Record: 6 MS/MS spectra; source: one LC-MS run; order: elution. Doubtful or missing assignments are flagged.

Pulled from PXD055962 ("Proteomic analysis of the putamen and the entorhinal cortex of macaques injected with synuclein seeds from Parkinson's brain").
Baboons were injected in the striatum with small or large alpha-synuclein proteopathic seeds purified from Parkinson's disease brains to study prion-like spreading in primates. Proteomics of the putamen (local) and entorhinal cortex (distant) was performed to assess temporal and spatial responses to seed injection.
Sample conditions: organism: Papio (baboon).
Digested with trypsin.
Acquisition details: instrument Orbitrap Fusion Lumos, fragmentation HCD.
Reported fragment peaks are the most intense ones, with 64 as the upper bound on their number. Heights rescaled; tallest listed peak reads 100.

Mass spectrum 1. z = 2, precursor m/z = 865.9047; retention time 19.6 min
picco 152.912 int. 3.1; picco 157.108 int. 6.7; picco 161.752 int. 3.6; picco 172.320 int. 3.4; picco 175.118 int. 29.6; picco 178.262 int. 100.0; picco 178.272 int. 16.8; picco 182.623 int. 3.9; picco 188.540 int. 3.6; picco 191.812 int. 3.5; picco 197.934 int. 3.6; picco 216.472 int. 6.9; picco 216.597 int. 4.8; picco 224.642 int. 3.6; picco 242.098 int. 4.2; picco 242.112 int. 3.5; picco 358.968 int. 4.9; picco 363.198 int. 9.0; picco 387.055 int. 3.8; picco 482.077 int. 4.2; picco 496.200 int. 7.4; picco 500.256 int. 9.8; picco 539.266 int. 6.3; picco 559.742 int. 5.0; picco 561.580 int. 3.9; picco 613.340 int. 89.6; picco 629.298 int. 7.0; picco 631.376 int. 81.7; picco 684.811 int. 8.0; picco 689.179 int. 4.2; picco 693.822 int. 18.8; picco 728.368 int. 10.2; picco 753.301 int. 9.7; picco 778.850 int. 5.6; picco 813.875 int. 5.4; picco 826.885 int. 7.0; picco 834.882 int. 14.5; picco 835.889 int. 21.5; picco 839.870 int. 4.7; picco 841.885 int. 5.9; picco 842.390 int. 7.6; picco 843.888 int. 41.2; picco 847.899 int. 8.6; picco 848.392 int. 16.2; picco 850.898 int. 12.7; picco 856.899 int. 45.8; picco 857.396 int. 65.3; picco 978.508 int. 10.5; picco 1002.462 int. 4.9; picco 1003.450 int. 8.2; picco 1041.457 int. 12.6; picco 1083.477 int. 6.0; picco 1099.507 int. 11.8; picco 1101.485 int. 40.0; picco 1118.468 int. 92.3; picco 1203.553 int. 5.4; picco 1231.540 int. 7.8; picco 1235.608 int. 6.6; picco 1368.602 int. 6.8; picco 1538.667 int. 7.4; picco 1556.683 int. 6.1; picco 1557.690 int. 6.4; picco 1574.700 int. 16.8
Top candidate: SKEEQELHDIHSTR and a sodium ion in place of a proton (+21.982 Da), position not fixed by the fragments [90%]
Assigned peaks: y(1)-H2O (157.108), y(1) (175.118), y(3) (363.198), b(4) (496.200), y(4) (500.256), b(9)++ (559.742), y(5) (613.340), b(11)++ (684.811), y(6) (728.368), b(6) (753.301), b(13)++ (778.850), y(13)-NH3++ (813.875), precursor-H2O++ (856.899), precursor-NH3++ (857.396), y(8) (978.508), b(8) (1003.450), b(9) (1118.468), y(10) (1235.608), b(11) (1368.602), b(13)-H2O (1538.667), b(13) (1556.683), b(13) isotope (1557.690)

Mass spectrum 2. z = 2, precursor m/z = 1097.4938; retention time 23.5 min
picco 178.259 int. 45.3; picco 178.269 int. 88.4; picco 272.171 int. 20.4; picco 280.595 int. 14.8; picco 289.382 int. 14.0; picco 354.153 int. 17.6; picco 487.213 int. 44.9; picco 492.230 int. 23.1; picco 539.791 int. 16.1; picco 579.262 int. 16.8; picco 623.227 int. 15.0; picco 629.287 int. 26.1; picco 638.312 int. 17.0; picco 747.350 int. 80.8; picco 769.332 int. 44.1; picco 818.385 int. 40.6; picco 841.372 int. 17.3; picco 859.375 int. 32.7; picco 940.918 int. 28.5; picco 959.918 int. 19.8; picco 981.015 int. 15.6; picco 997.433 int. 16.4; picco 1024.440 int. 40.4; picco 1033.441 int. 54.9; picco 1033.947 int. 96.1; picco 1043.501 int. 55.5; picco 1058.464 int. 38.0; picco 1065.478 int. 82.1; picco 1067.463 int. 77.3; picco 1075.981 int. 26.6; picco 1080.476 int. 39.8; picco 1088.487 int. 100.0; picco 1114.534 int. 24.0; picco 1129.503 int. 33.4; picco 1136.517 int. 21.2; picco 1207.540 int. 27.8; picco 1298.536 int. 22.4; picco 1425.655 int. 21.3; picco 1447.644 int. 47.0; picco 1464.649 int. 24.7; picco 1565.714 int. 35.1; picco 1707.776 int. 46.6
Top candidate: not identified

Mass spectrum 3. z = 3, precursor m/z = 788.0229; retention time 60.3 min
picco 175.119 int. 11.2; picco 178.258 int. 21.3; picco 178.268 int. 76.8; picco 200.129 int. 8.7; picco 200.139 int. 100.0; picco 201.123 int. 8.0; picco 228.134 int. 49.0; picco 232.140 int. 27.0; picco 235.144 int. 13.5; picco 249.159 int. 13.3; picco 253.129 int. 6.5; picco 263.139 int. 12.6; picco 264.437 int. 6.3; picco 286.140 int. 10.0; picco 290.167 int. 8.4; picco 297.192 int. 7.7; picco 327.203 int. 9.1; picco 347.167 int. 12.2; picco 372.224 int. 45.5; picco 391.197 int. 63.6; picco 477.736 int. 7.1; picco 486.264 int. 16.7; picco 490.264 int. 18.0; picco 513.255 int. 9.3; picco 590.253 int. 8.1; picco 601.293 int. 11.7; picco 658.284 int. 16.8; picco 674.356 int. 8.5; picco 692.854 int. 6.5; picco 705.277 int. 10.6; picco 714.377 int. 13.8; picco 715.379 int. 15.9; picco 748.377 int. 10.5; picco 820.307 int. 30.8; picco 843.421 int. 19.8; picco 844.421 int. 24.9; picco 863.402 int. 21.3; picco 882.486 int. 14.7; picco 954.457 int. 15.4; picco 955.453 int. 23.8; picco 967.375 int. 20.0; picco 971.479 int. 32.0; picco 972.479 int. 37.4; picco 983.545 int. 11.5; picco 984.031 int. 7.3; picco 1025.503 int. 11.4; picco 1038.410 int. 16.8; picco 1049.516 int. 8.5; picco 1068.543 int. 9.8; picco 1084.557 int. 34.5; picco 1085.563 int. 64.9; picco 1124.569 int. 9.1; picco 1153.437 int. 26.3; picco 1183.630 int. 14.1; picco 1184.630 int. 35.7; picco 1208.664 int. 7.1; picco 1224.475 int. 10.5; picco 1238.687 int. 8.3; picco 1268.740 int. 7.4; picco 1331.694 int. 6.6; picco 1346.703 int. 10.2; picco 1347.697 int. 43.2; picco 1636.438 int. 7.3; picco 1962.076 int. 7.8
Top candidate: APAKPPGSGFDLADAFDDQDN[Deamidated]GR [99%]
Assigned peaks: y(1) (175.119), y(2) (232.140), y(3) (347.167), b(11)++ (513.255), y(5) (590.253), y(6) (705.277), y(7) (820.307), y(8) (967.375), b(11) (1025.503), y(9) (1038.410), y(10) (1153.437), y(11) (1224.475)

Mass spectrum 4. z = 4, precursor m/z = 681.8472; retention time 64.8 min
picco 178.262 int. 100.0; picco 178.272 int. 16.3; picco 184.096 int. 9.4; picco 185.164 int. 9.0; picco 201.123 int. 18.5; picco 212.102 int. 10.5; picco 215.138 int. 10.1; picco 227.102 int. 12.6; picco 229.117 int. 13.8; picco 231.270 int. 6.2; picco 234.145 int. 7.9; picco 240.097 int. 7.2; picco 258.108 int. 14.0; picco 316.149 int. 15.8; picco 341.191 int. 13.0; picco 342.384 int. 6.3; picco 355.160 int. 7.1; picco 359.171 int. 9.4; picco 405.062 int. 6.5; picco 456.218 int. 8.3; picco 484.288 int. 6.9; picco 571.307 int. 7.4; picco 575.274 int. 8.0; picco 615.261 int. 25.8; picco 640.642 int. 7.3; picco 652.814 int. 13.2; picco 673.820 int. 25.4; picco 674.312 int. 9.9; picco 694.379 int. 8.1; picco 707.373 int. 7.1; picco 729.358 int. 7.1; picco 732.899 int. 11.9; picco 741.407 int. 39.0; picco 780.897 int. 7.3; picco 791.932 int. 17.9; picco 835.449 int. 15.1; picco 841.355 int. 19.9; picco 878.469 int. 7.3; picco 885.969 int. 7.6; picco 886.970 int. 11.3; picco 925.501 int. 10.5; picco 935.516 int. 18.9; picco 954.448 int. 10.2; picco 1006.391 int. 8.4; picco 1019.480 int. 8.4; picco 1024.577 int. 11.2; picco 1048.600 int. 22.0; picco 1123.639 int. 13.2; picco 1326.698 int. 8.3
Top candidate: VEEQEPELTSTPNFVVEVIKN[Deamidated]HGK [98%]
Assigned peaks: a(2) (201.123), b(2) (229.117), y(3) (341.191), int(QEP) (355.160), int(PNF) (359.171), y(4) (456.218), b(5) (615.261), y(13)-NH3++ (732.899), y(13)++ (741.407), y(14)++ (791.932), y(15)++ (835.449), b(7) (841.355), y(16)++ (885.969), y(8) (925.501), b(8) (954.448), y(9) (1024.577), y(10) (1123.639)

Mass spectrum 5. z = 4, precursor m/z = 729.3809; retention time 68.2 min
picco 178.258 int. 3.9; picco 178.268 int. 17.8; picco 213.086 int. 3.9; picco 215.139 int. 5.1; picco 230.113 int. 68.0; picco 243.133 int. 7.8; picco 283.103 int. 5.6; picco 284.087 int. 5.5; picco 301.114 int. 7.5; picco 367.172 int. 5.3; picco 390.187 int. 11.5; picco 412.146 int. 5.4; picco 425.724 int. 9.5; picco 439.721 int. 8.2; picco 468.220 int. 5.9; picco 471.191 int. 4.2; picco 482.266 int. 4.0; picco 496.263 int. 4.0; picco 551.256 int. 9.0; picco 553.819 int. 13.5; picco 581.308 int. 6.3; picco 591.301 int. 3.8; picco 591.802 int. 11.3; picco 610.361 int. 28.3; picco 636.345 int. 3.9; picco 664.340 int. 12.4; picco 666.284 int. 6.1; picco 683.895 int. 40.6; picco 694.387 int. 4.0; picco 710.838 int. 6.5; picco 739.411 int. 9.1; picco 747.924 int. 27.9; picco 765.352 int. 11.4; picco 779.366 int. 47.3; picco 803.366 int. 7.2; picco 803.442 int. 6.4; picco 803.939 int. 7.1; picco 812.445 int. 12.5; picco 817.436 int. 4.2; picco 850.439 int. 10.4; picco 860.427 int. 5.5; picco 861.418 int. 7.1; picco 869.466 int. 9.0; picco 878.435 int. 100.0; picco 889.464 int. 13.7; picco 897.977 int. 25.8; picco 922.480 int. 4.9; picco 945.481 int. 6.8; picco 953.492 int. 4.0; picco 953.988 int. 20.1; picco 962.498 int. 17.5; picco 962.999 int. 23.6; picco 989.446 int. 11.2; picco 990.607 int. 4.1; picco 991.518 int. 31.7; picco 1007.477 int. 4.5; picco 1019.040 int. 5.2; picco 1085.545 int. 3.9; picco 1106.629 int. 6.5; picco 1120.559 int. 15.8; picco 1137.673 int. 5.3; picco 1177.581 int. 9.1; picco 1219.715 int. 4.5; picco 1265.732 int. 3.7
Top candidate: none found

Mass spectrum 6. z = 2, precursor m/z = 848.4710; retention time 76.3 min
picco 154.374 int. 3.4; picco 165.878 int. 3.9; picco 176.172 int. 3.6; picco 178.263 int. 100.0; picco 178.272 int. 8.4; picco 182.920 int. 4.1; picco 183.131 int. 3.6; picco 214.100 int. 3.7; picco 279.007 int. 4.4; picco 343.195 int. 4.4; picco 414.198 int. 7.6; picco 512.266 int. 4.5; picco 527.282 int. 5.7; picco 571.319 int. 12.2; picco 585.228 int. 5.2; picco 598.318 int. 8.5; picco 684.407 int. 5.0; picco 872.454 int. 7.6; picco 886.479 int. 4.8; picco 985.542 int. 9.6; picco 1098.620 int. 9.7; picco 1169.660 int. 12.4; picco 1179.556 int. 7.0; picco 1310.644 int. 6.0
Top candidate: [Carbamidomethyl]-TPSALAILDNANVLAR [40%]
Assigned peaks: int(SALA) (343.195), b(4) (414.198), b(5) (527.282), b(6) (598.318), y(8) (872.454), y(9) (985.542), y(10) (1098.620), y(11) (1169.660)